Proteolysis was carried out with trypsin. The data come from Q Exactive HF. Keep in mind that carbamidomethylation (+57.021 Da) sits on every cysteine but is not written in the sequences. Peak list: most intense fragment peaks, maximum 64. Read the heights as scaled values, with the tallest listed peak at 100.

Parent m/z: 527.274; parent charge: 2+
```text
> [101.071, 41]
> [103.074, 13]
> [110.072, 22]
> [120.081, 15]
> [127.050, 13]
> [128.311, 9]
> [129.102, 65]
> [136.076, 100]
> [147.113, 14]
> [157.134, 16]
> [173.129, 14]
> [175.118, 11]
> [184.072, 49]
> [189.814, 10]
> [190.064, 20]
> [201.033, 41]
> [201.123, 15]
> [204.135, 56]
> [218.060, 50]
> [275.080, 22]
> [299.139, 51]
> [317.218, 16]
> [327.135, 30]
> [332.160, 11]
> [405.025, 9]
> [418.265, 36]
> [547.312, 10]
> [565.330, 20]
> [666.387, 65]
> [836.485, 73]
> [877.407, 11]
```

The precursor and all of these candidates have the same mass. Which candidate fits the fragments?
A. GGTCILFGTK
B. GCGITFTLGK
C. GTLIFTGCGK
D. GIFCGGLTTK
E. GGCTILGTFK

Answer: B
b and y ions matched in the spectrum: 2 for A, 9 for B, 2 for C, 1 for D and 3 for E.

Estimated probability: 99%
Assignments: y8 = 836.485; y6 = 666.387; y1-H2O = 129.102; y2 = 204.135; b2 = 218.060; y4 = 418.265; b3 = 275.080; a2 = 190.064; y5 = 565.330; y3 = 317.218; imm F = 120.081; y1 = 147.113